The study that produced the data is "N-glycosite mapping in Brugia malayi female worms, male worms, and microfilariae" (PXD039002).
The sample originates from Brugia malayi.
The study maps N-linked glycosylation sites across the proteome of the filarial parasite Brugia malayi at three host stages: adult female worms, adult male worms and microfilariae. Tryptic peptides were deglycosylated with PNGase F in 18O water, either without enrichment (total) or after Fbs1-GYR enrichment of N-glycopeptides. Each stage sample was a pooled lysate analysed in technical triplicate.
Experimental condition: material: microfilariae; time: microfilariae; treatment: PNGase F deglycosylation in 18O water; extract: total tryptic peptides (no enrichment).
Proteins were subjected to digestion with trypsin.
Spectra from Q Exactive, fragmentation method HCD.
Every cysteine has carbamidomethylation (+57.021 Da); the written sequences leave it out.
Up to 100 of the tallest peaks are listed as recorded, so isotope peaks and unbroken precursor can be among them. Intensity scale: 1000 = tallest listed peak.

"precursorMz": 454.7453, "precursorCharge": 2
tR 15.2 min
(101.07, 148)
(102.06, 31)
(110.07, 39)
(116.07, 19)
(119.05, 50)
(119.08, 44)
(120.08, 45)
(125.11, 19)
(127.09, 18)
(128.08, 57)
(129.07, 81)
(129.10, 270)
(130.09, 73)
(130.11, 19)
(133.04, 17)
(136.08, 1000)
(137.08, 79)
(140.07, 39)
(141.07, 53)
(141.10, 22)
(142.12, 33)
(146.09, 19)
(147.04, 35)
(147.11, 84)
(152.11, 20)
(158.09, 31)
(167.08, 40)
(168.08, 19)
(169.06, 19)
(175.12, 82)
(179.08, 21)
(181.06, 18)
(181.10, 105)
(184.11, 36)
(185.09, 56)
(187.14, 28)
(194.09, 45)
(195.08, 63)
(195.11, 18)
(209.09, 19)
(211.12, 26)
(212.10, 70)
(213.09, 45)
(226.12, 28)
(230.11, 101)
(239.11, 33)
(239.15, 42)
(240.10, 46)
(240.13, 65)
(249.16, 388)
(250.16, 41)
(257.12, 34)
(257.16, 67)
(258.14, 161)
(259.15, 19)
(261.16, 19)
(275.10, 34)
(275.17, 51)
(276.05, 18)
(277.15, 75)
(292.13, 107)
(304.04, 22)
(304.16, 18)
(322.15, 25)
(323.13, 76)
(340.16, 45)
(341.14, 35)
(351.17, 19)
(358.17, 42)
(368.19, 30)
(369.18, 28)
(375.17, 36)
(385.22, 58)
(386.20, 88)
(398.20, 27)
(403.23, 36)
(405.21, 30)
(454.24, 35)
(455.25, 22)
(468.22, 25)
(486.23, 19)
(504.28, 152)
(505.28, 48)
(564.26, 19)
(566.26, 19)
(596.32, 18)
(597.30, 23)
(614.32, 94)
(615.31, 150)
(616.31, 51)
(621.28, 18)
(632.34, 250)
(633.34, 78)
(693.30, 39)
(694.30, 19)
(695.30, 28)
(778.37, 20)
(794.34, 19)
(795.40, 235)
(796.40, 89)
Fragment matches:
y1	147.11
y2	275.17
y3	403.23
y4	504.28
y5	632.34
y6	795.40
y6^2	398.20
b2	277.15
b3	405.21
y1-H2O	129.10
y1-NH3	130.09
y2-H2O	257.16
y2-NH3	258.14
y3-H2O	385.22
y3-NH3	386.20
y5-H2O	614.32
y5-NH3	615.31
y6-NH3	778.37
a2	249.16
internal-QT-H2O	212.10
internal-QT	230.11
internal-QQ	257.12
internal-YQ	292.13
internal-QTQ-H2O	340.16
internal-QTQ	358.17
internal-QTQQ	486.23
immonium Q	101.07
immonium Y	136.08
y1-H2O+i	130.11
immonium Y+i	137.08
a2+i	250.16
y2-NH3+i	259.15
y4+i	505.28
y5-NH3+i	616.31
y5+i	633.34
y6+i	796.40
Peptide: IYQTQQK
Reliability: 0.99
Mods: none; Formula: C40H65N11O13; Monoisotopic mass: 907.4763 Da; Explained intensity: 66%; Bonds covered: 6 of 6; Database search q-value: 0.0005